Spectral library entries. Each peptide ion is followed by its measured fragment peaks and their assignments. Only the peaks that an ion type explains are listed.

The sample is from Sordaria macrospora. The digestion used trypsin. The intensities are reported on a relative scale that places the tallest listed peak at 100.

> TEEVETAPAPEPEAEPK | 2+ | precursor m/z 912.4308
201.123 2 EV-CO internal
203.103 5 a2
211.107 2 EV-H2O internal
213.087 5 b2-H2O
227.103 3 PE internal
229.118 5 EV internal
231.098 17 b2
244.166 7 y2
259.092 3 EE internal
298.140 1 APE internal
340.150 4 EEV-H2O internal
342.130 4 b3-H2O
355.197 1 y3-H2O
358.161 5 EEV internal
360.139 24 b3
395.194 3 PAPE internal
427.182 6 EPEA internal
441.201 5 b4-H2O
444.246 3 y4
459.208 8 b4
524.236 4 PEPEA internal
570.241 2 b5-H2O
588.250 3 b5
621.284 2 PAPEPE internal
653.272 14 PEPEAE internal
670.341 24 y6
689.298 2 b6
742.323 9 b7-H2O
760.329 2 b7
896.434 26 y8
967.466 3 y9
1046.505 1 y10-H2O
1064.526 100 y10
1135.560 16 y11
1236.617 12 y12
1237.620 13 y12 iso1
1348.631 3 y13-NH3
1365.634 4 y13
Assignment confidence: very strong, 99%

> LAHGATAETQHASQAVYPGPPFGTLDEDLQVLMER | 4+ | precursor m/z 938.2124
304.162 7 y2
322.186 6 b3
435.201 24 y3
450.250 6 b5
548.288 20 y4
553.273 4 PGPPFG internal
647.355 16 y5
775.408 17 y6
888.502 13 y7
1003.531 12 y8
1132.569 17 y9
1247.597 57 y10
1360.661 17 y11
1385.644 10 b14-H2O
1403.656 17 b14
1456.691 6 b15-H2O
1461.735 4 y12
1474.700 100 b15
1518.717 8 y13
1555.732 7 b16-H2O
1573.758 11 b16
1736.832 91 b17
1745.861 4 y15-NH3
1841.906 8 y16-H2O
1859.927 48 y16
1890.878 30 b19
Assignment confidence: very strong, 99%